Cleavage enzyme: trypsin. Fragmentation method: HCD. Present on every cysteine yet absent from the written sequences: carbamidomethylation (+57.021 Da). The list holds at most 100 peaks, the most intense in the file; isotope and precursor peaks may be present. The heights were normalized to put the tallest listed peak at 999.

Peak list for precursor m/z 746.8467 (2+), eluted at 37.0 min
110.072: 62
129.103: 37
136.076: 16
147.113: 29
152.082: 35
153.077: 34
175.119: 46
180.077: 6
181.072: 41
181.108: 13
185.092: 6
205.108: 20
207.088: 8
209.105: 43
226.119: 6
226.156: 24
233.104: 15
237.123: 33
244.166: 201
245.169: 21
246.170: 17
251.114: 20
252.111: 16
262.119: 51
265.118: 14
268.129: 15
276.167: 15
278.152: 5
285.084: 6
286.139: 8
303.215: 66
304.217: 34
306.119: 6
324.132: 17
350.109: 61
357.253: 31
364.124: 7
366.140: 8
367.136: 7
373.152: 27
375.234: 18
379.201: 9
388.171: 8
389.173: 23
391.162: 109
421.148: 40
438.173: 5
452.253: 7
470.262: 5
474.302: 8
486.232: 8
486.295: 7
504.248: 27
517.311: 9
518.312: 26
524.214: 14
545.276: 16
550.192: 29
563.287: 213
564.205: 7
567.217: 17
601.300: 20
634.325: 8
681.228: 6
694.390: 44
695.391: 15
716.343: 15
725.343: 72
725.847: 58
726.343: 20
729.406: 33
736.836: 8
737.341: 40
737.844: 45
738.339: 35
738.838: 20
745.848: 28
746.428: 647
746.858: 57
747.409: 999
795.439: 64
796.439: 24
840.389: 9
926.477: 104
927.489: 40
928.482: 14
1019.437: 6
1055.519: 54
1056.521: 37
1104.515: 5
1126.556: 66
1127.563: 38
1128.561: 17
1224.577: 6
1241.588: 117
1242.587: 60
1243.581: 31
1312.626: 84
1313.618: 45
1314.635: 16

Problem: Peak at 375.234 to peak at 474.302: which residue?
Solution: The residue matching the gap of 99.068 is valine (V), residue mass 99.068.

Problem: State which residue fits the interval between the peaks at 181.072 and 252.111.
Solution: The spacing of 71.039 matches alanine (A), whose residue mass is 71.037.

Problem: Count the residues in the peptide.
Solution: 13 amino acid residues.

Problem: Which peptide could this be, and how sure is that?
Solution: (+43.01)-HADAEMTGYVVTR [99%]

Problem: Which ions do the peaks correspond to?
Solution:
y1: 175.119
y2: 276.167
y3: 375.234
y4: 474.302
y6: 694.390
y7: 795.439
y8: 926.477
y9: 1055.519
y10: 1126.556
y11: 1241.588
y12: 1312.626
b1: 181.072
b2: 252.111
b3: 367.136
b4: 438.173
b5: 567.217
a1: 153.077
precursor-18(2+): 737.844
Imm-H: 110.072
Imm-Y: 136.076
y6 M+1: 695.391
precursor-18(2+) M+1: 738.339
precursor-18(2+) M+2: 738.838
y7 M+1: 796.439
y9 M+1: 1056.521
y10 M+1: 1127.563
y10 M+2: 1128.561
y11 M+1: 1242.587
y11 M+2: 1243.581
y12 M+1: 1313.618

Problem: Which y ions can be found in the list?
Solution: y1, y2, y3, y4, y6, y7, y8, y9, y10, y11 and y12.

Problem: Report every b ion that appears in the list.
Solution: b1, b2, b3, b4 and b5.

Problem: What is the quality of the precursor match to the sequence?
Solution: Calculated m/z: 746.8461; error: +0.8 ppm.